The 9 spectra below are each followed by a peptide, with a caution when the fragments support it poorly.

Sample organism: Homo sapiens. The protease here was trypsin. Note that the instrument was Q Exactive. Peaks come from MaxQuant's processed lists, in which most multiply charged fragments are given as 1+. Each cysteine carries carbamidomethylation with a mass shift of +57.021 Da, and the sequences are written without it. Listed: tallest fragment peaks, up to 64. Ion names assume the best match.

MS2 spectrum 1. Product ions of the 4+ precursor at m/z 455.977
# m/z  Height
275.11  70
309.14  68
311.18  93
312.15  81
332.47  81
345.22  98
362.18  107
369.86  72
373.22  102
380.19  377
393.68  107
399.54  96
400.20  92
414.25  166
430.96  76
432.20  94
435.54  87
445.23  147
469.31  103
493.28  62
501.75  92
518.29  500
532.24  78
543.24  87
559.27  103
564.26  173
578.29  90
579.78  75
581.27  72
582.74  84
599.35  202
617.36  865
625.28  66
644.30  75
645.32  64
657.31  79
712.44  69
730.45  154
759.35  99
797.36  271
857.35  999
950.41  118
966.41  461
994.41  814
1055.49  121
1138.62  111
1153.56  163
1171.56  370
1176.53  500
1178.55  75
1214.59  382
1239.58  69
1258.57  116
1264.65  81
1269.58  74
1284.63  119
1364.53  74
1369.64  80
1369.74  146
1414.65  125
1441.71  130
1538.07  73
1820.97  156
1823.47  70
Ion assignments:
518.29: y4
617.36: y5 +V
730.45: y6 +I
414.25: y7++ +P
559.27: y9++ +D[Cation:Ca]H
1214.59: y10 +P
1441.71: y12 +IN
380.19: b3 +HLE
493.28: b4 +I
857.35: b7 +NPD[Cation:Ca]
994.41: b8 +H
599.35: y5-H2O
712.44: y6-H2O
362.18: b3-H2O
1414.65: b12-H2O
966.41: a8
Suggested sequence: HLEINPDHPIVETLR with a calcium ion in place of two protons (+37.947 Da) (unlocalised)
Confidence: 90%
Competing matches: -
Precursor neutral mass: 1819.879 Da

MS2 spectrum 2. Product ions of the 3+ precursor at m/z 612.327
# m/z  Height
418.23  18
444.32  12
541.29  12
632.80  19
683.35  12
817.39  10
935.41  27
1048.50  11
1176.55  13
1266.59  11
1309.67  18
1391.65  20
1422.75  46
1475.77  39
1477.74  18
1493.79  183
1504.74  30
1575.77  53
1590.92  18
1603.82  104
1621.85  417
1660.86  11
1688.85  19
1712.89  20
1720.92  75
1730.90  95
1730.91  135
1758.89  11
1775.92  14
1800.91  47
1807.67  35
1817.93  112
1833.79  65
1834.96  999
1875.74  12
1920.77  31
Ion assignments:
444.32: y4
1309.67: y11
1422.75: y12 +L
1493.79: y13 +A
1621.85: y14 +Q
541.29: y14+++
1720.92: y15 +V
935.41: b8
1048.50: b9 +L
1176.55: b10 +Q
1391.65: b12 +SQ
1504.74: b13 +L
1575.77: b14 +A
1688.85: b15 +L
1475.77: y13-H2O
1603.82: y14-H2O
1660.86: a15
1834.96: parent
Suggested sequence: NVQALEIELQSQLALK with a potassium ion in place of a proton (+37.956 Da) (unlocalised)
Confidence: 90%
Competing matches: -
Precursor neutral mass: 1833.959 Da

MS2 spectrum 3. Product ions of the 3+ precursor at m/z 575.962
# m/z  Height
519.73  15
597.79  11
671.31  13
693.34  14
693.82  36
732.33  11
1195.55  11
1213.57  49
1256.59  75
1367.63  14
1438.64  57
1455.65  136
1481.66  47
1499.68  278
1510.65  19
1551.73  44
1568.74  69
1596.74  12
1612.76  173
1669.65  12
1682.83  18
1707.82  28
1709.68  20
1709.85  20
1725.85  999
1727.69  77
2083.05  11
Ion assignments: none
Suggested sequence: unassigned
Precursor neutral mass: 1724.864 Da

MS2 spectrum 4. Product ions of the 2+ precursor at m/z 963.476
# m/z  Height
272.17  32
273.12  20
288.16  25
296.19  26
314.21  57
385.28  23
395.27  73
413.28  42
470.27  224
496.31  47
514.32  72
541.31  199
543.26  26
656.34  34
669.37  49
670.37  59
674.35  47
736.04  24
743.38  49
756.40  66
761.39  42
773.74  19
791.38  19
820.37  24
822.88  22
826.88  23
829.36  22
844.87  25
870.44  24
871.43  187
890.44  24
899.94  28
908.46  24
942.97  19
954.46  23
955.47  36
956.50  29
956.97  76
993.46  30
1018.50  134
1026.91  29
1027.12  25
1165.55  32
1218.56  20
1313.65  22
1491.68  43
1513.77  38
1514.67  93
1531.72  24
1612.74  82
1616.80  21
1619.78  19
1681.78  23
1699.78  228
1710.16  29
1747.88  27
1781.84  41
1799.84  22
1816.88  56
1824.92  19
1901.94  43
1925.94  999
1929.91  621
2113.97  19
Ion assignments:
1612.74: y14
1699.78: y15 +S
314.21: b3 +IIS
514.32: b5 +SI
1513.77: b14
1681.78: y15-H2O
296.19: b3-H2O
496.31: b5-H2O
954.46: parent-H2O++
1925.94: parent
Suggested sequence: IISSIEQKEENKGGEDK with a sodium ion in place of a proton (+21.982 Da); the site is not settled
Confidence: 40%
Competing matches: -
Precursor neutral mass: 1924.937 Da

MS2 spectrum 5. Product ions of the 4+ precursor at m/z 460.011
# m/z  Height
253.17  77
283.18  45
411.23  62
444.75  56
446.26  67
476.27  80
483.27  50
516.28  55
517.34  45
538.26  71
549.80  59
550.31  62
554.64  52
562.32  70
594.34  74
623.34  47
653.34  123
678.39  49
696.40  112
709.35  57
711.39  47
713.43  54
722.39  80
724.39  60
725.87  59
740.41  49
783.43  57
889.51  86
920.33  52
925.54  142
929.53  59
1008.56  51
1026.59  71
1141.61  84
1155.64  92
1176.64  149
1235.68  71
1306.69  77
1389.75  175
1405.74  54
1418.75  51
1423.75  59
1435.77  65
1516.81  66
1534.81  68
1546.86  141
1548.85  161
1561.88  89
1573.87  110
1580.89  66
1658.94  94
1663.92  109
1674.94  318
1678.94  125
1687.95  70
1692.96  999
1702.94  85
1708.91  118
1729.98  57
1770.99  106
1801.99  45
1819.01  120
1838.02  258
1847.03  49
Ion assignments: none
Suggested sequence: no peptide assigned
Precursor neutral mass: 1836.015 Da

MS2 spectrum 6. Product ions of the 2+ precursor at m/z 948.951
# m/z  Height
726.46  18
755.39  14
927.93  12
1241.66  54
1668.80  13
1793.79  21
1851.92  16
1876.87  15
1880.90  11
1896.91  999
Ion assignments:
726.46: y6
1668.80: y14
1896.91: parent
Suggested sequence: DICPSTHNMDVPNIKR
Confidence: 60%
Competing matches: -
Precursor neutral mass: 1895.887 Da

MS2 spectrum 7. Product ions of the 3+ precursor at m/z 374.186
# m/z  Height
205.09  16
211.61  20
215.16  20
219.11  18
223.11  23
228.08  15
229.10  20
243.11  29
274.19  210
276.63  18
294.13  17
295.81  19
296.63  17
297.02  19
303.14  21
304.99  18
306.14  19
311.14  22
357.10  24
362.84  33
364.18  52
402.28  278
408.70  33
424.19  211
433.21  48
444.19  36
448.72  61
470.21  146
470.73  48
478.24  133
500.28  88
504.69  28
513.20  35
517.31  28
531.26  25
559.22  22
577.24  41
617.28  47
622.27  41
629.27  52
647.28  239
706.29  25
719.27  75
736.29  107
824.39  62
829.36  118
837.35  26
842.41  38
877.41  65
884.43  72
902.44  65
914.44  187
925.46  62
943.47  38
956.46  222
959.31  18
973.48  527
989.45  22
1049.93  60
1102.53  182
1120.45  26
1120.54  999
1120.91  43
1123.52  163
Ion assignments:
274.19: y2 +VR
402.28: y3 +K
902.44: y7
973.48: y8 +A
219.11: b2 +FA
306.14: b3 +S
719.27: b6 +FID[Cation:Ca]
424.19: b7++ +K
884.43: y7-H2O
478.24: y8-H2O++
829.36: b7-H2O
1120.54: parent
Suggested sequence: FASFIDKVR with a calcium ion in place of two protons (+37.947 Da) (unlocalised)
Confidence: 80%
Competing matches: -
Precursor neutral mass: 1119.536 Da

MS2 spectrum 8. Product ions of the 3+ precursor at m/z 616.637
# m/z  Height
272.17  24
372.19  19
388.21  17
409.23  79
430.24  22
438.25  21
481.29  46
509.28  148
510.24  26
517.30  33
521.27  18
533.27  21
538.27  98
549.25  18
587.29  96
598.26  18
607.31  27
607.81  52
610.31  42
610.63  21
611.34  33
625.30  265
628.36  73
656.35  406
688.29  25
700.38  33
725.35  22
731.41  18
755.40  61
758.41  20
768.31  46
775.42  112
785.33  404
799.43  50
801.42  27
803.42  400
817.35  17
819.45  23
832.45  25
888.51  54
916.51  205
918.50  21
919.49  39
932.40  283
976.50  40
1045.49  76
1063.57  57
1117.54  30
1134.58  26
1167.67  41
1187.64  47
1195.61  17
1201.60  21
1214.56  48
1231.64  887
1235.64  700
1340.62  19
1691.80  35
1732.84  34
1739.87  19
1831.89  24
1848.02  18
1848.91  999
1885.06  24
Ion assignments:
272.17: y2 +RP
409.23: y3 +H
538.27: y4 +E
625.30: y5 +S
785.33: y6 +C
932.40: y7 +F
1045.49: y8 +L
1691.80: y14
438.25: b4
509.28: b5 +A
656.35: b6 +F
803.42: b7 +F
916.51: b8 +L
1063.57: b9 +F
1732.84: b14
768.31: y6-NH3
481.29: a5
628.36: a6
775.42: a7
888.51: a8
610.63: parent-H2O+++
510.24: internal SEHR
Suggested sequence: RPPSAFFLFCSEHRP
Confidence: 99%
Competing matches: -
PTMs: only the fixed ones; Precursor neutral mass: 1846.889 Da; Specificity: one end was not made by the enzyme

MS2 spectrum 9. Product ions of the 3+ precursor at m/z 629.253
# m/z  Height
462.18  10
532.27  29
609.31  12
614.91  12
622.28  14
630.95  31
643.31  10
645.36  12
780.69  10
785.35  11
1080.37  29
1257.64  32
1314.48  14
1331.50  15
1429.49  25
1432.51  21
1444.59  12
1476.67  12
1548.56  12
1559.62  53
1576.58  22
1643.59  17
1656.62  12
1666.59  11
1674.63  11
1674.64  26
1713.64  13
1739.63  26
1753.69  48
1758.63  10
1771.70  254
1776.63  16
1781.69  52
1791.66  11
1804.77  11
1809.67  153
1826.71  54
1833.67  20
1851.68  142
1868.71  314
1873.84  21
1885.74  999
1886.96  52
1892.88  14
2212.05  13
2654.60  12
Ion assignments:
643.31: y5
1331.50: y10
1444.59: y11 +I
1559.62: y12 +D
1674.64: y13 +D
1771.70: y14 +P
1080.37: b9
1429.49: b12 +YGE
1576.58: b13 +F
1739.63: b14 +Y
1314.48: y10-NH3
1656.62: y13-H2O
1753.69: y14-H2O
1885.74: parent
Suggested sequence: NPDDITQEEYGEFYK and a calcium ion in place of two protons (+37.947 Da), position not fixed by the fragments
Confidence: 90%
Competing matches: -
Precursor neutral mass: 1884.737 Da